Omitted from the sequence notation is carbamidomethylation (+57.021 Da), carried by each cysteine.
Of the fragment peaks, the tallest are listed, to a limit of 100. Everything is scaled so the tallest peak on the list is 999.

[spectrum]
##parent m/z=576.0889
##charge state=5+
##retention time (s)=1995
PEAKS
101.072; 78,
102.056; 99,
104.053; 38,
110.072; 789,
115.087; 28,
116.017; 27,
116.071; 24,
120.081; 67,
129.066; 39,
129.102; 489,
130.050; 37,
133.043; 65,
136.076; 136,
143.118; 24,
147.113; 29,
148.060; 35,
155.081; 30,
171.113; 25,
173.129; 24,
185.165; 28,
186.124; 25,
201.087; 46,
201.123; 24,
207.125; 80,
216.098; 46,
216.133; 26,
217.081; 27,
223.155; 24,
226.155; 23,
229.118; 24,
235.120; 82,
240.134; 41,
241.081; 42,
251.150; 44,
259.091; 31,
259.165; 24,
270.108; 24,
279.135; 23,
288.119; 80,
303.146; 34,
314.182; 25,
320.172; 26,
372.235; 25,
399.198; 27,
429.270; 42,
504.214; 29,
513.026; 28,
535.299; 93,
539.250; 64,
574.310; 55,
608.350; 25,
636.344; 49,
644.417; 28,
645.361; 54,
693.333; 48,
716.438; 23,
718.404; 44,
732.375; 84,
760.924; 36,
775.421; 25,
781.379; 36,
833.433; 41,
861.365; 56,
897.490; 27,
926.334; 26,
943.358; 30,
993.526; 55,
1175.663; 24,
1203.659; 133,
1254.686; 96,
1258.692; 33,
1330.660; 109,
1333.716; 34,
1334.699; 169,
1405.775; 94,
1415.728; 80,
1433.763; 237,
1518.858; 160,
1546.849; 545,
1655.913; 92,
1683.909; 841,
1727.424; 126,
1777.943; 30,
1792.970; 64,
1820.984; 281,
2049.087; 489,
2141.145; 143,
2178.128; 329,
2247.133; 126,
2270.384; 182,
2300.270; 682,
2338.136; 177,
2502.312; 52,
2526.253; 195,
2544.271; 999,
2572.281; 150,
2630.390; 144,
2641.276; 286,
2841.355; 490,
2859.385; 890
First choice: YRSKTSNRPLMVIHHLDECPHSQA
Assignment confidence: secure
PTMs: only the fixed ones | Molecular formula: C122H194N40O37S2 | Calculated monoisotopic mass: 2875.3970 Da | Bond coverage: 15 of 23 | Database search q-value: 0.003 | Source protein: Anterior gradient protein 2 homolog (Agr2, O88312) | Protein positions: 63-86 | Organism: Mus musculus | Residues whose order the peaks leave open: Y1-R2, S3-K4, S6-R8, P9-L10, P20-H21, S22-A24
Labelled peaks:
a21	2544.271
b14	1683.909
Imm-H	110.072
b13	1546.849
b17	2049.087
b18	2178.128
b22-H2O	2641.276
b15	1820.984
b12	1433.763
b19	2338.136
b11	1334.699
a13	1518.858
b21	2572.281
Imm-Y	136.076
b10	1203.659
Imm-E	102.056
a12	1405.775
b4	535.299
a14	1655.913
internal PH	235.120
y3-NH3	288.119
internal PH-CO	207.125
Imm-Q	101.072
Imm-C(cam)	133.043
y5	539.250
a15	1792.970
b8	993.526
b16^3+	645.361
b5	636.344
y2-NH3	201.087
internal SQ	216.098
internal IH	251.150
Imm-M	104.053
y20^3+	781.379
b2-NH3	303.146
y8	943.358
y8-NH3	926.334
internal SK	216.133
b2	320.172
a5	608.350
internal RSK	372.235
a10	1175.663
internal LD	229.118
internal LD-CO	201.123
internal IH-CO	223.155

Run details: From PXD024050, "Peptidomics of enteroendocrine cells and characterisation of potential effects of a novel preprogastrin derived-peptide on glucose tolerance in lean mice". Material from Mus musculus was analysed. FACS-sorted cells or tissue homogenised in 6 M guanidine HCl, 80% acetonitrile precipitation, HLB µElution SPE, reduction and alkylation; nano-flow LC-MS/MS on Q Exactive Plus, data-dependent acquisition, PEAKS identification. A protease was not used on the sample before the peptides were measured.